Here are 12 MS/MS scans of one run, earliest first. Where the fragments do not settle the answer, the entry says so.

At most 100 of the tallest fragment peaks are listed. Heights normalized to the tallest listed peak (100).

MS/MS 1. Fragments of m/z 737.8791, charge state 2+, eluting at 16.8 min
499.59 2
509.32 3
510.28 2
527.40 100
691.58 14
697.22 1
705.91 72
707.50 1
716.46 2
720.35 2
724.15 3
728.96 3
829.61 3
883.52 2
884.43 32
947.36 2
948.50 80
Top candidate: (tmt)-SM(ox)QQLDPSPAR (0.90)
Modified residues: a TMT 6/10/11-plex tag on the N-terminus and oxidation on M2
Bond coverage: 1 of 10
Species: Homo sapiens
Precursor neutral mass: 1473.744 Da
Peaks accounted for:
509.32  y5-H2O+
527.40  y5+
728.96  prec-H2O++
948.50  b6+

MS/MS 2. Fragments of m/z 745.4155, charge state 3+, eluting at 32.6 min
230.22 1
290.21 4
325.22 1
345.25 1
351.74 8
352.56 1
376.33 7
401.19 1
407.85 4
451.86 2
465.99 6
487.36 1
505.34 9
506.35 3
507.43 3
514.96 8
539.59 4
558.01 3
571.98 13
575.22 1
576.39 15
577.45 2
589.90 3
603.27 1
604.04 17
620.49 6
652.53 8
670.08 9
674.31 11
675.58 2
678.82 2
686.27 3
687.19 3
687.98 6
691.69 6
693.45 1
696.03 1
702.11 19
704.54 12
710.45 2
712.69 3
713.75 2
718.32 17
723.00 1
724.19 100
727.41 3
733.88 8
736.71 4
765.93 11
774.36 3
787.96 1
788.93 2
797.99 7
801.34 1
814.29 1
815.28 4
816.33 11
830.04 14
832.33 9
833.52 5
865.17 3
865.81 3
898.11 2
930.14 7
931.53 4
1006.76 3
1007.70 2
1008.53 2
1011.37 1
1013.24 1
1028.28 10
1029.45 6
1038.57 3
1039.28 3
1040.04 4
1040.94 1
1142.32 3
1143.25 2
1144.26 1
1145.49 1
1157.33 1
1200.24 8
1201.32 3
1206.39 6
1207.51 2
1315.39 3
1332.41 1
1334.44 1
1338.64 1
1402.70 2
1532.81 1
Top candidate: (tmt)-K(tmt)DVEM(ox)EPVQQAEK(tmt) (0.99)
Modified residues: a TMT 6/10/11-plex tag on the N-terminus, a TMT 6/10/11-plex tag on K1, oxidation on M5 and a TMT 6/10/11-plex tag on K13
Bond coverage: 8 of 12
Species: Homo sapiens
Precursor neutral mass: 2233.225 Da
Peaks accounted for:
351.74  b2++
376.33  y1+
505.34  y2+
506.35  y2+ 13C
514.96  y7++
576.39  y3+
577.45  y3+ 13C
604.04  b6++
652.53  b7++
674.31  a2+
686.27  y4-H2O+
702.11  b8++
704.54  y4+
765.93  b9++
830.04  b10++
832.33  y5+
833.52  y5+ 13C
930.14  b12++
931.53  y6+
1028.28  y7+
1029.45  y7+ 13C

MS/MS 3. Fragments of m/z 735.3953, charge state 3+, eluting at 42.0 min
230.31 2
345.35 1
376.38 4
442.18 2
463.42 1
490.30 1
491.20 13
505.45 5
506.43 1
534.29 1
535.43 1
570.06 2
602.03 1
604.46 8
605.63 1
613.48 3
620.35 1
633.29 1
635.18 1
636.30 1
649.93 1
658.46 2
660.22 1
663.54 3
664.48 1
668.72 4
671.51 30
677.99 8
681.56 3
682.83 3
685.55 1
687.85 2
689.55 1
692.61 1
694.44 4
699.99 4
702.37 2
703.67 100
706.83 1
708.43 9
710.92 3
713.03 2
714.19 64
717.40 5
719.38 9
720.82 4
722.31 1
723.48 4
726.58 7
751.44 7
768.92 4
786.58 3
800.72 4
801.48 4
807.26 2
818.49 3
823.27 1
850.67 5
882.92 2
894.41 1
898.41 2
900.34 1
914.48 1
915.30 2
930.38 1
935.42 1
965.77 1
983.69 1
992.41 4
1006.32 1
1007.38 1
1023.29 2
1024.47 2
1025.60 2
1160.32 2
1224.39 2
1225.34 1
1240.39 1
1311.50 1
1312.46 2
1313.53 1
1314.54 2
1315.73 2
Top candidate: (tmt)-DK(tmt)YDSASEM(ox)VVEK(tmt) (0.99)
Modified residues: a TMT 6/10/11-plex tag on the N-terminus, a TMT 6/10/11-plex tag on K2, oxidation on M9 and a TMT 6/10/11-plex tag on K13
Bond coverage: 5 of 12
Precursor neutral mass: 2203.164 Da
Peaks accounted for:
376.38  y1+
491.20  b4++
505.45  y2+
506.43  y2+ 13C
677.99  b8++
703.67  y4+
751.44  b9++

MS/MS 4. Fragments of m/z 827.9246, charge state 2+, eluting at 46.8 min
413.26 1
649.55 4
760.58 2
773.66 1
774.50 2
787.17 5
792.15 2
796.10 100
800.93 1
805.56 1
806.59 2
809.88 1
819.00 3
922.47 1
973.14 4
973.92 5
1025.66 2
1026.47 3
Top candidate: (tmt)-EM(ox)NIQQLTNYR (0.60); none of these (0.40)
Precursor neutral mass: 1653.835 Da
Peaks accounted for:
819.00  prec-H2O++

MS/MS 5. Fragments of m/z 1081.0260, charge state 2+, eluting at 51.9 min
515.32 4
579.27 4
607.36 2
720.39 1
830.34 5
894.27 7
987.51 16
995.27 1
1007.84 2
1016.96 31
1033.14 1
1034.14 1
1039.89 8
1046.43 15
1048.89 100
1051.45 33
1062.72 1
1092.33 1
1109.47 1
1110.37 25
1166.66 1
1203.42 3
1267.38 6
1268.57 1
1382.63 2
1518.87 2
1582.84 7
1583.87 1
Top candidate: (tmt)-M(ox)SDSLDTDPSM(ox)LGSSK(tmt) (0.90)
Modified residues: a TMT 6/10/11-plex tag on the N-terminus, oxidation on M1, oxidation on M11 and a TMT 6/10/11-plex tag on K16
Bond coverage: 5 of 15
Species: Homo sapiens
Precursor neutral mass: 2160.037 Da
Peaks accounted for:
579.27  b3+
607.36  y4+
720.39  y5+
894.27  b6+
1051.45  y8+
1110.37  b8+
1267.38  y10+
1268.57  y10+ 13C
1582.84  y13+
1583.87  y13+ 13C

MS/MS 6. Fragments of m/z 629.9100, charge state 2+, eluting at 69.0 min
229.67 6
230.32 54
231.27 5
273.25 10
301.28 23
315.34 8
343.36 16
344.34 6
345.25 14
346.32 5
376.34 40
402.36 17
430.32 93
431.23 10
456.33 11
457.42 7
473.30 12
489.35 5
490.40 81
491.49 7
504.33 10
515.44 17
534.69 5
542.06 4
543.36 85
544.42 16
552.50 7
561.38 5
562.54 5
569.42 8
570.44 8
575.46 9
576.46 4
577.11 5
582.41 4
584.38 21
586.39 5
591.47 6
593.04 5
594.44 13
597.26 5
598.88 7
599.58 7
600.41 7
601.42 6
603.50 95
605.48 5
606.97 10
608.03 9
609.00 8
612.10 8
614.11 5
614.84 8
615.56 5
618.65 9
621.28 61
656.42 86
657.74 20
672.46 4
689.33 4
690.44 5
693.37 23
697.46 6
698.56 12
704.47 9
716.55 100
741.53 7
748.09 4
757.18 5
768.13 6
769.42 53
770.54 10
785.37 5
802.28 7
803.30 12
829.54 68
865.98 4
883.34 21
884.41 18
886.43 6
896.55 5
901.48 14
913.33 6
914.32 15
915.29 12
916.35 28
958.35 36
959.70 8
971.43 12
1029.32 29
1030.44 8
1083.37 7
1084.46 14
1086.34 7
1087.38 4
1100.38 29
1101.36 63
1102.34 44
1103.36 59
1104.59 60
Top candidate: (tmt)-AEILINK(tmt) (0.99)
Modified residues: a TMT 6/10/11-plex tag on the N-terminus and a TMT 6/10/11-plex tag on K7
Bond coverage: 6 of 6
Species: Homo sapiens
Precursor neutral mass: 1257.805 Da
Peaks accounted for:
273.25  a1+
301.28  b1+
376.34  y1+
402.36  a2+
430.32  b2+
431.23  b2+ 13C
473.30  y2-NH3+
490.40  y2+
491.49  y2+ 13C
515.44  a3+
543.36  b3+
544.42  b3+ 13C
586.39  y3-NH3+
603.50  y3+
621.28  prec-H2O++
656.42  b4+
698.56  y4-H2O+
716.55  y4+
741.53  a5+
769.42  b5+
770.54  b5+ 13C
829.54  y5+

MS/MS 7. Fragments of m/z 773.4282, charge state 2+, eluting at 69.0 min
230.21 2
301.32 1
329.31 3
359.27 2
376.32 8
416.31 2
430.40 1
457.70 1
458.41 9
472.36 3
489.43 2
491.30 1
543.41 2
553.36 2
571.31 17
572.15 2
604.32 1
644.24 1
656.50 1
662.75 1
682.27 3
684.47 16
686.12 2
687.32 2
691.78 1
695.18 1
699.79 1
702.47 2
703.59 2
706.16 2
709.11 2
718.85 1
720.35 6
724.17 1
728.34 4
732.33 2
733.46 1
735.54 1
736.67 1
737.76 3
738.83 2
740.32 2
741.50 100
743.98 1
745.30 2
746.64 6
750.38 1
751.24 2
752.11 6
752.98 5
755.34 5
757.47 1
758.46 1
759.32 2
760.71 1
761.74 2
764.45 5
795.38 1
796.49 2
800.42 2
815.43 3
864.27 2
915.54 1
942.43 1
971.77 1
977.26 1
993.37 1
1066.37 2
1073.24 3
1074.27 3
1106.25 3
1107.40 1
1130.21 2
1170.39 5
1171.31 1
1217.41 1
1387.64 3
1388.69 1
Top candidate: (tmt)-WHELM(ox)LDK(tmt) (0.90)
Modified residues: a TMT 6/10/11-plex tag on the N-terminus, oxidation on M5 and a TMT 6/10/11-plex tag on K8
Bond coverage: 5 of 7
Species: Homo sapiens
Precursor neutral mass: 1544.842 Da
Peaks accounted for:
359.27  y1-NH3+
416.31  b1+
553.36  b2+
682.27  b3+
751.24  y4+
764.45  prec-H2O++
864.27  y5+
1170.39  b7+
1171.31  b7+ 13C

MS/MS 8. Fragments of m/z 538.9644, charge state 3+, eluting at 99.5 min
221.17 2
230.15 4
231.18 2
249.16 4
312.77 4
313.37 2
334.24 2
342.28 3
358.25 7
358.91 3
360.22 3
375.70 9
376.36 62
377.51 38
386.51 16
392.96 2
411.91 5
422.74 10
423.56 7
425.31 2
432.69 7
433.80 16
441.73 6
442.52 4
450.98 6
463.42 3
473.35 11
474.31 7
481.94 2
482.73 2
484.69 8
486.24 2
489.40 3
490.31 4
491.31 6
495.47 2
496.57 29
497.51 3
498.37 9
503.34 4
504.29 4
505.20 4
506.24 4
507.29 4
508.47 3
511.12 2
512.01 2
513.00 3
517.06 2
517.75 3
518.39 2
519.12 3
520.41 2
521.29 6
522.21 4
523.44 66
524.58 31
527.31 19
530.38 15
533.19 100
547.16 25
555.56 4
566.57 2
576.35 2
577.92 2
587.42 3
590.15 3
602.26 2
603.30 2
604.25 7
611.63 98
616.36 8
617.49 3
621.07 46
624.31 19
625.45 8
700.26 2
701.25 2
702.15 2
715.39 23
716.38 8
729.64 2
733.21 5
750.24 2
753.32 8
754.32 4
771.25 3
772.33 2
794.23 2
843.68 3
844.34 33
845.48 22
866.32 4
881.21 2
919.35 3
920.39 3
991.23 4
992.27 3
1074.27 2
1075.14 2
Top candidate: (tmt)-EGEAVEFTFK(tmt) (0.99)
Modified residues: a TMT 6/10/11-plex tag on the N-terminus and a TMT 6/10/11-plex tag on K10
Bond coverage: 6 of 9
Species: Homo sapiens
Precursor neutral mass: 1613.871 Da
Peaks accounted for:
376.36  y1+
386.51  y4++
422.74  b6++
496.57  b7++
523.44  y2+
533.19  prec-H2O+++
547.16  b8++
611.63  b9-H2O++
616.36  b4+
617.49  b4+ 13C
624.31  y3+
625.45  y3+ 13C
715.39  b5+
716.38  b5+ 13C
844.34  b6+
845.48  b6+ 13C

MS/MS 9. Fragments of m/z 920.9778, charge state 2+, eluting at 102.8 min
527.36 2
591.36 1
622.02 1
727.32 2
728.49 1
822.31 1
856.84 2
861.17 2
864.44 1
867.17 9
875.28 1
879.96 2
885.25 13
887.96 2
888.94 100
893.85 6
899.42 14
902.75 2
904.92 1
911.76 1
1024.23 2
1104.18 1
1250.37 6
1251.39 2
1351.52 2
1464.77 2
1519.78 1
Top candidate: (tmt)-M(ox)ITPEYLQSVC(cam)VR (0.90)
Modified residues: a TMT 6/10/11-plex tag on the N-terminus, oxidation on M1 and carbamidomethylation on C11
Bond coverage: 3 of 12
Species: Homo sapiens
Precursor neutral mass: 1839.941 Da
Peaks accounted for:
1024.23  y8+
1250.37  y10+
1251.39  y10+ 13C
1351.52  y11+

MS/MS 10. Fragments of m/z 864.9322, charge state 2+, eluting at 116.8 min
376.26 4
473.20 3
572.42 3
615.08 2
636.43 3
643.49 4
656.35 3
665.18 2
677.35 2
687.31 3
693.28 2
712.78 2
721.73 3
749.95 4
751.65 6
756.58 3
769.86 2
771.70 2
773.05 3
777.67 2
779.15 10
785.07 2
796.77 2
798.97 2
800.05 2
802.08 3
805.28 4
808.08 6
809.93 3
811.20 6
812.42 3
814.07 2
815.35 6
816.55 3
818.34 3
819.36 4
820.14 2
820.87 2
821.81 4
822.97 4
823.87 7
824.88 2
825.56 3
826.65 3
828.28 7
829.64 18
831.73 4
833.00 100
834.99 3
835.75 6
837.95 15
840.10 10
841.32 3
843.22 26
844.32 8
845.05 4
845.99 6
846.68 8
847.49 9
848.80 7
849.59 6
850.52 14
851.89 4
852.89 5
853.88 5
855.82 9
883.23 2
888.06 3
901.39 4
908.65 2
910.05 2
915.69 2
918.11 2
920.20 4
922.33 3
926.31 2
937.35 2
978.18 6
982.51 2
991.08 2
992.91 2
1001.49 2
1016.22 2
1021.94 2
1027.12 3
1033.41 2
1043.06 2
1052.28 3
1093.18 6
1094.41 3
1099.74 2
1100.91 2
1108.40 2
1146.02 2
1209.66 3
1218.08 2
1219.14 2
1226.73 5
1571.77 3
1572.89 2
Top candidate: (tmt)-C(cam)WTWDDIM(ox)K(tmt) (0.80); none of these (0.20)
Precursor neutral mass: 1727.850 Da
Peaks accounted for:
855.82  prec-H2O++
978.18  b5+
1052.28  y6+
1093.18  b6+

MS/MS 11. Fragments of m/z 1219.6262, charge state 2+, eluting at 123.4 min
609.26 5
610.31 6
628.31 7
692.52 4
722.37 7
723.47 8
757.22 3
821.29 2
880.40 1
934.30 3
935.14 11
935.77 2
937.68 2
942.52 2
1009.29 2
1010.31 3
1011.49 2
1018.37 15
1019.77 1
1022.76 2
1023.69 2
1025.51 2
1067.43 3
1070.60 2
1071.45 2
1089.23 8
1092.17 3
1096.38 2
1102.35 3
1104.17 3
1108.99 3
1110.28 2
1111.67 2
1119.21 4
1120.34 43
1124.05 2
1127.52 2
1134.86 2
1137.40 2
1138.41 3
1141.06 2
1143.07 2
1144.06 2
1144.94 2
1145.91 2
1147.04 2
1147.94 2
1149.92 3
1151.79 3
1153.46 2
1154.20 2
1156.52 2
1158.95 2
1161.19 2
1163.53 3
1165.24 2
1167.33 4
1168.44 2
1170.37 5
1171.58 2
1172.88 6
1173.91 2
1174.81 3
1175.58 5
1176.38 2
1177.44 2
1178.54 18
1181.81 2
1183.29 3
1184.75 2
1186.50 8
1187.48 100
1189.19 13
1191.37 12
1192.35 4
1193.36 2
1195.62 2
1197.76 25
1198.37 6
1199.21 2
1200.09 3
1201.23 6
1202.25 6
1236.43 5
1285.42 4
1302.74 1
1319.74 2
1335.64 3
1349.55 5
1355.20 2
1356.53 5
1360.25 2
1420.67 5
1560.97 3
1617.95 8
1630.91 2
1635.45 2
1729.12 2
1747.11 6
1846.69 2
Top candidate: (tmt)-TVM(ox)DEGPQVFAPLSEESK(tmt) (0.90)
Modified residues: a TMT 6/10/11-plex tag on the N-terminus, oxidation on M3 and a TMT 6/10/11-plex tag on K18
Bond coverage: 6 of 17
Species: Homo sapiens
Precursor neutral mass: 2437.238 Da
Peaks accounted for:
1018.37  y7+
1089.23  y8+
1236.43  y9+
1335.64  y10+
1349.55  b10+
1420.67  b11+
1617.95  y13+
1846.69  b15+

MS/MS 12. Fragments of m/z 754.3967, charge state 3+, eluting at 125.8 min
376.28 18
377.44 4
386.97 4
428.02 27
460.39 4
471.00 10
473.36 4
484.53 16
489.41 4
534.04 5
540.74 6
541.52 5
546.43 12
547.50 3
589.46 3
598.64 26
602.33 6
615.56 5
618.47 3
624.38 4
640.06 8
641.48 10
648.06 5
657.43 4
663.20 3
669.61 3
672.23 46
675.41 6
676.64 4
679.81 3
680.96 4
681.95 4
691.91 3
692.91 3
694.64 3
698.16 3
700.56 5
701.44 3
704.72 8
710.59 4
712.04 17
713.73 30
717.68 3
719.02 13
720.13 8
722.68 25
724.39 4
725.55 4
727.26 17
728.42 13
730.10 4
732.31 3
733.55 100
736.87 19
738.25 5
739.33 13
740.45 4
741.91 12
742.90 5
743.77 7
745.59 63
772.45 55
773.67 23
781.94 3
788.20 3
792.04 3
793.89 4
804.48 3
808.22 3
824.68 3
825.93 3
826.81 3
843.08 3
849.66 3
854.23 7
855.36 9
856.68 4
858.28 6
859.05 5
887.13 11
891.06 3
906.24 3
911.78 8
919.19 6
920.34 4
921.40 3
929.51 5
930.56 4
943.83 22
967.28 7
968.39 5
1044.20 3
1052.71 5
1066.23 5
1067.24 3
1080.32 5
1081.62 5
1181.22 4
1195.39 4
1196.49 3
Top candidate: (tmt)-AAVMHDILDM(ox)M(ox)PEGIK(tmt) (0.99)
Modified residues: a TMT 6/10/11-plex tag on the N-terminus, oxidation on M10, oxidation on M11 and a TMT 6/10/11-plex tag on K16
Bond coverage: 11 of 15
Species: Homo sapiens
Precursor neutral mass: 2260.168 Da
Peaks accounted for:
376.28  y1+
377.44  y1+ 13C
428.02  b6++
484.53  b7++
489.41  y2+
546.43  y3+
547.50  y3+ 13C
598.64  b9++
602.33  b4+
672.23  b10++
675.41  y4+
739.33  b5+
740.45  b5+ 13C
745.59  b11++
772.45  y5+
887.13  b14++ or y13-H2O++
943.83  b15++

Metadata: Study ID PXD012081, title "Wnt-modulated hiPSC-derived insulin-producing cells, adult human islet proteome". Species: Homo sapiens. Sample details: run type: fraction series; material: hiPSC-derived pancreatic endocrine cells and adult pancreatic islets (mixed in TMT pool); extract: basic pH reversed-phase peptide fraction. Digestion: trypsin. Which instrument and fragmentation? Orbitrap Fusion and CID. Fragment m/z values are accurate only to about 0.5.